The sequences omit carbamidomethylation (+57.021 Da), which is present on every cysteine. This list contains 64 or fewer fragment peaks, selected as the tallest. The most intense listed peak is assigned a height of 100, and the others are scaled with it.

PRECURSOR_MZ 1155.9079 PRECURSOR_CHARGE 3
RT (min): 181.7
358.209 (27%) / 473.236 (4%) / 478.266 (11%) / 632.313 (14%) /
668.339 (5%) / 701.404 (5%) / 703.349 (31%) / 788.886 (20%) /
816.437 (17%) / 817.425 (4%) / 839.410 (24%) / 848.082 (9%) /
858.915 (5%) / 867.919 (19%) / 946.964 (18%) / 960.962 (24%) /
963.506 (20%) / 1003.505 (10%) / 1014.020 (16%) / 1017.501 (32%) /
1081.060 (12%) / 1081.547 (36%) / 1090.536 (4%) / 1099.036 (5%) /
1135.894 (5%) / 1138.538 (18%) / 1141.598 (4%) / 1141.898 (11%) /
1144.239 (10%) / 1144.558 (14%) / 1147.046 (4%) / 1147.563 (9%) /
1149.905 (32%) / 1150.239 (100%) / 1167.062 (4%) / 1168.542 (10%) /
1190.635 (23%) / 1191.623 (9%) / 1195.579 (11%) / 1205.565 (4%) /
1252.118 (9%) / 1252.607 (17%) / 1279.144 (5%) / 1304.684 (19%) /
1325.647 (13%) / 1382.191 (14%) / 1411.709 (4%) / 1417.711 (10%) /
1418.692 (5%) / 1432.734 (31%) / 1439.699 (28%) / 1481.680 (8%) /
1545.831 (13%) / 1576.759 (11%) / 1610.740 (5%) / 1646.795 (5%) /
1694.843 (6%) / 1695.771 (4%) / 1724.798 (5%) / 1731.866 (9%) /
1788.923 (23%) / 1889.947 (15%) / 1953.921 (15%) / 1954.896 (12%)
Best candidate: [Gln->pyro-Glu]-QVVSRDLEEETGLHTGWIQNGGLFIASNQQR, very strong, 99%
Modified residues: cyclisation to pyroglutamate on the N-terminus | Calculated monoisotopic mass: 3464.7073 Da | Intensity explained: 70% | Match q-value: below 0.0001
Explained peaks: y(5) (632.313) | b(6) (668.339) | y(6) (703.349) | b(14) 2+ (788.886) | y(7) (816.437) | b(15) 2+ (839.410) | b(16)-H2O 2+ (858.915) | b(16) 2+ (867.919) | b(17) 2+ (960.962) | y(8) (963.506) | y(18) 2+ (1014.020) | b(18) 2+ (1017.501) | b(19) 2+ (1081.547) | b(20) 2+ (1138.538) | precursor-H2O 3+ (1149.905) | precursor-NH3 3+ (1150.239) | b(21) 2+ (1167.062) | b(10) (1168.542) | y(11) (1190.635) | b(22) 2+ (1195.579) | b(23) 2+ (1252.118) | y(12) (1304.684) | b(24) 2+ (1325.647) | b(25) 2+ (1382.191) | a(13) (1411.709) | b(26) 2+ (1417.711) | y(13) (1432.734) | b(13) (1439.699) | y(14) (1545.831) | b(14) (1576.759) | y(16) (1788.923) | y(17) (1889.947)

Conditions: Biological source: Mus musculus. Experimental condition: material: primary hepatocytes; genotype: liver-specific Cluh knockout. The protein sample was treated with trypsin for digestion. Instrument: Q Exactive; fragmentation: HCD.